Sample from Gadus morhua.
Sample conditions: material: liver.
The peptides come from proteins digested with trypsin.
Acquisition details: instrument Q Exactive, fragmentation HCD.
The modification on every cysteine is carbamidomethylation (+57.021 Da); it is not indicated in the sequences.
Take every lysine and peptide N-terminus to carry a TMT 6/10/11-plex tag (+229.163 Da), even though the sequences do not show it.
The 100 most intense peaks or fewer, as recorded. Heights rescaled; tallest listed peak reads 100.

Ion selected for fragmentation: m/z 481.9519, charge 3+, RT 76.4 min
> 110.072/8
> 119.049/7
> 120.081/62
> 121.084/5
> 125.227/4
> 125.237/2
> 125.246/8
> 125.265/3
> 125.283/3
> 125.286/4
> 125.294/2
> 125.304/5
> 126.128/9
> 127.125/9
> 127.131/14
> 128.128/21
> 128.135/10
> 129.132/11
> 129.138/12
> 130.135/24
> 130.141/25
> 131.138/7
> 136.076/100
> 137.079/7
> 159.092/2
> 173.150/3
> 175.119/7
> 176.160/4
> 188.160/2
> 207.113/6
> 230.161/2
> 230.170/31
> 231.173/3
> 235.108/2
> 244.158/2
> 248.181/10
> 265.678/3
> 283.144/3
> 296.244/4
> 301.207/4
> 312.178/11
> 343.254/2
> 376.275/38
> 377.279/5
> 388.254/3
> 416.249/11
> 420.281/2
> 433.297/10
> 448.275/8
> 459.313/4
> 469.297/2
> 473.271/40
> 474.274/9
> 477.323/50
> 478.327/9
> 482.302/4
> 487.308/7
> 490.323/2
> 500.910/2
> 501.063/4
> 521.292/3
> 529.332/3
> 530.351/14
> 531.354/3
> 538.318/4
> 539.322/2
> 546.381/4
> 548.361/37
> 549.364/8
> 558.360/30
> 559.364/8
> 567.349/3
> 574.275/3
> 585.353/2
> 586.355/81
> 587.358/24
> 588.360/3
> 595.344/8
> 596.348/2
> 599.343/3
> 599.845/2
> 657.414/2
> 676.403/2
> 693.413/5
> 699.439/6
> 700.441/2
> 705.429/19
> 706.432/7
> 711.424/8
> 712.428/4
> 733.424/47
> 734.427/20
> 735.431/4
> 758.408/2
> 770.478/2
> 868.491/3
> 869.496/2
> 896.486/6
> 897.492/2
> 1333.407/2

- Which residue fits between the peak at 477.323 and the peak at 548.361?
  The peaks are 71.038 apart, matching alanine (A) with residue mass 71.037.

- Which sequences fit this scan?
  #1 WGLFYATK, confident

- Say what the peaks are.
  136.076 imm. Y
586.355 b3
120.081 imm. F
477.323 y2
733.424 b4
473.271 b2
376.275 y1
548.361 y3
230.170 whole tag
558.360 a3
130.141 reporter
587.358 b3 isotope
130.135 reporter
128.128 reporter
734.427 b4 isotope
705.429 a4
127.131 reporter
530.351 y3-H2O
129.138 reporter
416.249 b1
129.132 reporter
128.135 reporter
478.327 y2 isotope
126.128 reporter
474.274 b2 isotope
127.125 reporter
711.424 y4
549.364 y3 isotope
559.364 a3 isotope
131.138 reporter
706.432 a4 isotope
137.079 imm. Y isotope
207.113 int YA-CO
896.486 b5
693.413 y4-H2O
377.279 y1 isotope
121.084 imm. F isotope
712.428 y4 isotope
735.431 b4 2nd isotope
459.313 y2-H2O
868.491 a5
388.254 a1
588.360 b3 2nd isotope
265.678 y3-H2O++
531.354 y3-H2O isotope
231.173 whole tag isotope
869.496 a5 isotope
159.092 imm. W
235.108 int YA
230.161 y2-H2O++
897.492 b5 isotope

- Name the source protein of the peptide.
  phosphoethanolamine N-methyltransferase (A0A8C5AUM0), residues 517 to 524; the same sequence is also encoded elsewhere (other genes: 4).

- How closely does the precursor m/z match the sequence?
  The computed m/z is 481.9515; the error is therefore +0.8 ppm.

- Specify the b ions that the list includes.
  b1, b2, b3, b4 and b5.